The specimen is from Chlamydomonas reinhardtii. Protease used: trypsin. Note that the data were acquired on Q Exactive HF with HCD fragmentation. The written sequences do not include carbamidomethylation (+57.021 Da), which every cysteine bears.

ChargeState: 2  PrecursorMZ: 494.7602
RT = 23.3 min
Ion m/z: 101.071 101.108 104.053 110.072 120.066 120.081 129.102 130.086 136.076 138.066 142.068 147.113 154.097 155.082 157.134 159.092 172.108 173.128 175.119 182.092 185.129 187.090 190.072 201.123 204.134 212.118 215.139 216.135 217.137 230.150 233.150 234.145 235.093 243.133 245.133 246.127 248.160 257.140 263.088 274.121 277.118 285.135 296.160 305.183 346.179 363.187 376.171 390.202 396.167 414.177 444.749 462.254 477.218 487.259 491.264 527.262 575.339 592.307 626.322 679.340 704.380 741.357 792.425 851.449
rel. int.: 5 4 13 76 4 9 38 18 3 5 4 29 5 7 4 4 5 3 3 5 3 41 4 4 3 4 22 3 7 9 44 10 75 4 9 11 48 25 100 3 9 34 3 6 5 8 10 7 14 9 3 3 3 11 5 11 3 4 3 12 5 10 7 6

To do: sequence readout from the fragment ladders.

The neutral mass calculated from the precursor m/z 494.7602 and charge 2+ is 987.506 Da.

y-ion series, C-terminus onward, starting at 19.018 (water plus a proton):
y1 147.113: +128.095 = K
y2 248.160: +101.047 = T
y3 363.187: +115.027 = D
y4 462.254: +99.067 = V
y5 575.339: +113.085 = L/I
y6 704.380: +129.041 = E
y7 851.449: +147.069 = F
Beyond the last y ion, up to the whole peptide (MH+): 137.06 = H

b series, read from the N-terminus, beginning at a proton (1.007):
b2 285.135: +284.128 = a gap consistent with F + H
b3 414.177: +129.042 = E
b4 527.262: +113.085 = L/I
b6 741.357: +214.095 = a gap consistent with D + V
Last b ion to whole peptide (MH+, less water): 229.15 = a gap consistent with K + T

Peptide: HFELVDTK | calculated mass: 987.503 Da. The steps do not tell L from I, so the letters chosen there are not shown by the ladders.

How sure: 0.99
Ion assignments:
| m/z | ion |
|---|---|
| 147.113 | y1+ |
| 248.160 | y2+ |
| 363.187 | y3+ |
| 462.254 | y4+ |
| 575.339 | y5+ |
| 704.380 | y6+ |
| 851.449 | y7+ |
| 285.135 | b2+ |
| 414.177 | b3+ |
| 527.262 | b4+ |
| 741.357 | b6+ |
| 129.102 | y1-H2O+ |
| 130.086 | y1-NH3+ |
| 230.150 | y2-H2O+ |
| 396.167 | b3-H2O+ |
| 257.140 | a2+ |
| 390.202 | int FEL |
| 101.108 | immonium K |
| 110.072 | immonium H |
| 120.081 | immonium F |